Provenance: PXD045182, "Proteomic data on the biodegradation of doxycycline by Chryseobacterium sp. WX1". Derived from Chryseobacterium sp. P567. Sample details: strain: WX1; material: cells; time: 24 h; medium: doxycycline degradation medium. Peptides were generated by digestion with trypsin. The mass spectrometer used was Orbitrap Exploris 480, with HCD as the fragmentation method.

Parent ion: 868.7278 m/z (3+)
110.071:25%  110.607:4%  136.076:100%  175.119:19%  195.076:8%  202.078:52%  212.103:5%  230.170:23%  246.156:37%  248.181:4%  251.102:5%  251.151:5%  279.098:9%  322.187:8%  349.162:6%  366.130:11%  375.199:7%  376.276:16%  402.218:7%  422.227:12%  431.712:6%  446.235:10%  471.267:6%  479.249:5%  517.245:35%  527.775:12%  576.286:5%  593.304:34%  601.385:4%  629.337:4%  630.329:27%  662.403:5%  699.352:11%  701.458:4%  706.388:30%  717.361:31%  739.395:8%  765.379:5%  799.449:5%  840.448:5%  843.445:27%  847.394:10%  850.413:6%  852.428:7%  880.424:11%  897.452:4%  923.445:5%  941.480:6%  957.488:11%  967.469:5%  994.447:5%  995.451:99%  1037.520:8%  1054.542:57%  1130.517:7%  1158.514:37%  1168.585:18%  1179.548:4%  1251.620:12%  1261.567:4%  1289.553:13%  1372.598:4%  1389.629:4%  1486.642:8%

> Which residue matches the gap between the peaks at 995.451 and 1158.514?
The two peaks differ by 163.063; this matches tyrosine (Y), residue mass 163.063.

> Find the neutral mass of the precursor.
Subtract 1.00728 from the m/z and multiply the result by 3: 2603.162 Da.

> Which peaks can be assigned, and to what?
y1 +R 175.119
y2 +A 246.156
y3 +E 375.199
y4 +A 446.235
y5 +F 593.304
y6 +L 706.388
y7 +H 843.445
y7++ 422.227
y8 +N 957.488
y8++ 479.249
y9 +P 1054.542
y9++ 527.775
y10 +N 1168.585
b2 +(tmt)-GD 402.218
b3 +D 517.245
b4 +I 630.329
b5 +S 717.361
b6 +Y 880.424
b7 +D 995.451
b8 +Y 1158.514
b9 +M 1289.553
y9-NH3 1037.520
y11-CH4SO 1251.620
b5-H2O 699.352
b10-CH4SO 1372.598
b11-CH4SO 1486.642
a6 852.428
a8 1130.517
a9 1261.567
precursor-CH4SO+++ 847.394
internal NP 212.103
internal SY 251.102
internal HL 251.151
internal YD 279.098
internal PNH 349.162
internal SYD 366.130
imm. H 110.071
imm. Y 136.076
cleaved tag 230.170

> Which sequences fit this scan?
* (tmt)-GDDISYDYMM(ox)NPNHLFAEAR (prob. 0.90)
* (tmt)-GDDISYDYM(ox)MNPNHLFAEAR (prob. 0.05)

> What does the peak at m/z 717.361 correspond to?
The peak at m/z 717.361 is b5: the first 5 residues (GDDIS), charge 1+.

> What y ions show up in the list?
y1, y2, y3, y4, y5, y6, y7, y8, y9 and y10.